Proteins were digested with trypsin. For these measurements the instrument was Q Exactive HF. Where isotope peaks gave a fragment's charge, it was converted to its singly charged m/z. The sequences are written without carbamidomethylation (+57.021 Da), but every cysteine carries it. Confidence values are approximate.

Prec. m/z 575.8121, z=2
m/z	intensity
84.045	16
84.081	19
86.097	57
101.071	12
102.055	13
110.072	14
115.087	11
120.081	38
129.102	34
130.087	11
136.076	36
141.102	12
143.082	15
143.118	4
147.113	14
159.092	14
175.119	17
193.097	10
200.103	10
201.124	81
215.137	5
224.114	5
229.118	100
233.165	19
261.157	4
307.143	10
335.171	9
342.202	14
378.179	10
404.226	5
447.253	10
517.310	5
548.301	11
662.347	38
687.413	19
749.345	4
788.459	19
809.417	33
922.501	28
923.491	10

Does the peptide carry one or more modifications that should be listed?
No.

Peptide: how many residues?
Peptide length = 11 residues.

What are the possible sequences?
VELFNTGGSVK
Confidence: 0.90

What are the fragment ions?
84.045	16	E-H2O immonium
84.081	19	K-NH3 immonium
86.097	57	L/I immonium
101.071	12	unassigned
102.055	13	E immonium
110.072	14	unassigned
115.087	11	unassigned
120.081	38	F immonium
129.102	34	y1-H2O
130.087	11	y1-NH3
136.076	36	unassigned
141.102	12	unassigned
143.082	15	unassigned
143.118	4	unassigned
147.113	14	y1
159.092	14	unassigned
175.119	17	unassigned
193.097	10	unassigned
200.103	10	unassigned
201.124	81	a2
215.137	5	unassigned
224.114	5	unassigned
229.118	100	b2
233.165	19	unassigned
261.157	4	unassigned
307.143	10	unassigned
335.171	9	unassigned
342.202	14	b3
378.179	10	unassigned
404.226	5	unassigned
447.253	10	y5
517.310	5	unassigned
548.301	11	y6
662.347	38	y7
687.413	19	unassigned
749.345	4	unassigned
788.459	19	unassigned
809.417	33	y8
922.501	28	y9
923.491	10	unassigned

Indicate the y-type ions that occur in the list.
y1, y5, y6, y7, y8 and y9.

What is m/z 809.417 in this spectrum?
The ion at m/z 809.417 is y8, corresponding to the last 8 residues (FNTGGSVK), charge 1+.

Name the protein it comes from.
Cystathionine beta-synthase (BJF96_g3235, A0A444RSI8), residues 48 to 58.